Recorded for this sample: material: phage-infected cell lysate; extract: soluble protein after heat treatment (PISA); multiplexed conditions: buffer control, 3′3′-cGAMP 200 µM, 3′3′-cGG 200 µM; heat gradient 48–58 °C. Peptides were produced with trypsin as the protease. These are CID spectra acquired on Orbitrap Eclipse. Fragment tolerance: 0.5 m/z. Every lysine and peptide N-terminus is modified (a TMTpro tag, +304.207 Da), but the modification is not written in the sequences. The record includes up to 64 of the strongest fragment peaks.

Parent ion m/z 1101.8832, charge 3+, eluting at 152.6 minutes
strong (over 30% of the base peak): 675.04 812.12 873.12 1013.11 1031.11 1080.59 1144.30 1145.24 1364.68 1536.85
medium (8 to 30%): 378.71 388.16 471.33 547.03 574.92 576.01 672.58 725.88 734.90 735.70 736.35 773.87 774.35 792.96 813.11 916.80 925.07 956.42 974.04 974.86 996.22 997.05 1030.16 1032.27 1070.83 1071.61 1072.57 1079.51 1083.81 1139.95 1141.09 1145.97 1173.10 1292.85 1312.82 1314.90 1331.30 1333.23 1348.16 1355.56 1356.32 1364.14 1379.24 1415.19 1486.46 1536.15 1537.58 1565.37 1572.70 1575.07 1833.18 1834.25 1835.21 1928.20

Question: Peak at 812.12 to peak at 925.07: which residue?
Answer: The residue mass of leucine or isoleucine (L/I) is 113.08, which matches the gap of 112.95.

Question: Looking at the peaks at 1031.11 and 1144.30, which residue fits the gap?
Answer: The step is 113.19; leucine or isoleucine (L/I) has residue mass 113.08 and matches it.

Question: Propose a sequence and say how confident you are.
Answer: EIQVVSAIPDDFTDNSQGSAIHVTQDGR
ID confidence: near certain
Alternatives: none

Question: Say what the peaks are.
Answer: 576.01 y5, 812.12 y7, 925.07 y8, 996.22 y9, 734.90 y14^2, 792.96 y15^2, 916.80 y17^2, 974.04 y18^2, 1080.59 y20^2, 1379.24 y26^2, 547.03 b2, 873.12 b5, 1031.11 b7, 1144.30 b8, 1356.32 b10, 1364.68 b23^2, 1415.19 b24^2, 1536.85 b26^2, 1565.37 b27^2, 675.04 y6 or b3, 1314.90 y25^2 or b22^2, 1355.56 b23-H2O^2 or y13, 813.11 y7 isotope, 1032.27 b7 isotope, 1145.24 b8 isotope

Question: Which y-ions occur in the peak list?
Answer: y5, y7, y8, y9, y14, y15, y17, y18, y20 and y26.

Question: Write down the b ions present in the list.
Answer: b2, b5, b7, b8, b10, b23, b24, b26 and b27.

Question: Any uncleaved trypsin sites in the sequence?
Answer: None.

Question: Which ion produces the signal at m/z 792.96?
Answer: The signal at m/z 792.96 is annotated y15^2: the last 15 residues (DNSQGSAIHVTQDGR), charge 2+.